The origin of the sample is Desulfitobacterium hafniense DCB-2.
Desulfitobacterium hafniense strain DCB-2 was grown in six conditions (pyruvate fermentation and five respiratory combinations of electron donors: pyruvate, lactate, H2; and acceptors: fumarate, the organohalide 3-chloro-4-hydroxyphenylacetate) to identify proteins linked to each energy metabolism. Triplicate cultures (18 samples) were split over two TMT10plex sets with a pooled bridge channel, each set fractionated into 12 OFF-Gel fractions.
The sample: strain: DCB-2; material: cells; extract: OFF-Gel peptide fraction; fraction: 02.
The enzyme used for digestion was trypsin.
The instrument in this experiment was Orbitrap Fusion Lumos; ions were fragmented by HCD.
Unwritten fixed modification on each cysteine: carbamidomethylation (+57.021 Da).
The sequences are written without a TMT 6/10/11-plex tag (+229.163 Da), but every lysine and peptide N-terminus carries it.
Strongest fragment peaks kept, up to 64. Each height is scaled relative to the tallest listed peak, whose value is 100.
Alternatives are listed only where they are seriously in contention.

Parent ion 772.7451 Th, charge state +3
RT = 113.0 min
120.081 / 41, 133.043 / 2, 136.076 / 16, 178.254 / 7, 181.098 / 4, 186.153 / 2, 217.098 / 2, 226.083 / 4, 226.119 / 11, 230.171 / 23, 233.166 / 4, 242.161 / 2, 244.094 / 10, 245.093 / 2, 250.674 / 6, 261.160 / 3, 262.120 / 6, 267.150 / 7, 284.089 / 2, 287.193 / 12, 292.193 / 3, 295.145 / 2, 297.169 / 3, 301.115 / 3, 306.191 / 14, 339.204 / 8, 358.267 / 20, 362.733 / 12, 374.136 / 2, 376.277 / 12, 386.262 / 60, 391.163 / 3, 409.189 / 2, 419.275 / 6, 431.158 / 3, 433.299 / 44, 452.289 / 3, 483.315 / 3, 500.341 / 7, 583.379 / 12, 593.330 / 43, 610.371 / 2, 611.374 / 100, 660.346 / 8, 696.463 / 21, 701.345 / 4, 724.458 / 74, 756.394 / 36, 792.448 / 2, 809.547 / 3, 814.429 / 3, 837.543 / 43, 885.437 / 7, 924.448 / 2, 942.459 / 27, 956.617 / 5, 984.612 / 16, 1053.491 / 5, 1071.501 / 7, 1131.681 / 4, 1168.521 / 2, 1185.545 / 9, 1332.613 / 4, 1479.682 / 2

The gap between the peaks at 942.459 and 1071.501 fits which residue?
A difference of 129.042 is observed; it matches glutamate (E), residue mass 129.043.

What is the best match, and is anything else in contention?
GVPQILFFNEGEYCGK
Probability correct: 99%

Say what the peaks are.
120.081 [F immonium], 133.043 [C(cam) immonium], 136.076 [Y immonium], 226.083 [internal NE-H2O], 226.119 [internal PQ], 230.171 [intact tag], 233.166 [internal LF-CO], 244.094 [internal NE], 261.160 [internal LF], 262.120 [internal FN], 267.150 [internal FF-CO], 287.193 [b1], 295.145 [internal FF], 297.169 [y3++], 301.115 [internal NEG], 339.204 [internal PQI], 358.267 [a2], 376.277 [y1], 386.262 [b2], 391.163 [internal FNE], 409.189 [internal FFN], 433.299 [y2], 452.289 [internal PQIL], 483.315 [b3], 583.379 [a4], 593.330 [y3], 611.374 [b4], 696.463 [a5], 724.458 [b5], 756.394 [y4], 809.547 [a6], 837.543 [b6], 885.437 [y5], 924.448 [y6-H2O], 942.459 [y6], 956.617 [a7], 984.612 [b7], 1053.491 [y7-H2O], 1071.501 [y7], 1131.681 [b8], 1168.521 [y8-NH3], 1185.545 [y8], 1332.613 [y9], 1479.682 [y10]

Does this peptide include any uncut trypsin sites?
Missed cleavages: none.

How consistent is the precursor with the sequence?
Error in ppm: +4.7 (calculated m/z 772.7415).